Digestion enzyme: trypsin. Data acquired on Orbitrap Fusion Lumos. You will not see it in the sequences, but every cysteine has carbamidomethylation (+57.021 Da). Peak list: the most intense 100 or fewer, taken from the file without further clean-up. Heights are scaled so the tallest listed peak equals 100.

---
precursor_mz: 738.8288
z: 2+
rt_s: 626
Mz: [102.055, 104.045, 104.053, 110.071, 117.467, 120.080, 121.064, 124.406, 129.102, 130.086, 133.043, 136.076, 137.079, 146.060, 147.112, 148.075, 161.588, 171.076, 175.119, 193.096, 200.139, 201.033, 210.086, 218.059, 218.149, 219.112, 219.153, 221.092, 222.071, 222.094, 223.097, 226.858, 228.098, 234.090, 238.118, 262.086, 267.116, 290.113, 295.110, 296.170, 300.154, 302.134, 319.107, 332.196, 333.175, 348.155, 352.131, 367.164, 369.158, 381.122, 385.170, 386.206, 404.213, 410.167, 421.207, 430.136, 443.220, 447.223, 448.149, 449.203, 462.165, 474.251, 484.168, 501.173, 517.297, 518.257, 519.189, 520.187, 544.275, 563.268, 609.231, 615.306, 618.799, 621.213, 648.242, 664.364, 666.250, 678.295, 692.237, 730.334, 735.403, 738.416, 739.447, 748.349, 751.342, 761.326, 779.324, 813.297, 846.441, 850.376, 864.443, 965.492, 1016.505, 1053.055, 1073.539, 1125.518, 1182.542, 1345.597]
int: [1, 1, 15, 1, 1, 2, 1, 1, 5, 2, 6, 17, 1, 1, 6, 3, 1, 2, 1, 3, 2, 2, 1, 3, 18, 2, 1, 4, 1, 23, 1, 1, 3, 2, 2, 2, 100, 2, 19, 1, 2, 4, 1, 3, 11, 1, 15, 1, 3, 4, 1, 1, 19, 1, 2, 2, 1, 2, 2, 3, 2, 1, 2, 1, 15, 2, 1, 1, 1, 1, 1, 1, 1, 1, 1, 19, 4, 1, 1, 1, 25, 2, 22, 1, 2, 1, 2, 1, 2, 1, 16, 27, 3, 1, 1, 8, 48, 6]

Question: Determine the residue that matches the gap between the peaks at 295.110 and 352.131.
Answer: Here the gap is 57.021, a match for glycine (G) with its residue mass of 57.021.

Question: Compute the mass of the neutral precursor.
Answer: (m/z − 1.00728) × 2 = 1475.643 Da.

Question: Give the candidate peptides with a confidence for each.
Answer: MYGCTEAFLADAK
Certainty: 99%
Runners-up: none in contention

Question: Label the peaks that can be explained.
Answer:
147.112  y1
218.149  y2
333.175  y3
404.213  y4
517.297  y5
664.364  y6
735.403  y7
864.443  y8
965.492  y9
1125.518  y10
563.268  y10++
1182.542  y11
1345.597  y12
295.110  b2
352.131  b3
129.102  y1-H2O
130.086  y1-NH3
200.139  y2-H2O
386.206  y4-H2O
846.441  y8-H2O
267.116  a2
193.096  int(YG-CO)
218.059  int(GC)
219.112  int(AF)
221.092  int(YG)
234.090  int(CT-CO)
262.086  int(CT)
300.154  int(LAD)
302.134  int(TEA)
319.107  int(GCT)
332.196  int(AFL)
348.155  int(EAF)
381.122  int(YGC)
447.223  int(FLAD)
448.149  int(GCTE)
449.203  int(TEAF)
462.165  int(CTEA)
102.055  imm. E
104.053  imm. M
120.080  imm. F
133.043  imm. C(cam)
136.076  imm. Y
137.079  imm. Y 13C
219.153  y2 13C

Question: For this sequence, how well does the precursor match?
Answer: Referenced to the computed m/z of 738.8285, the error is +0.4 ppm.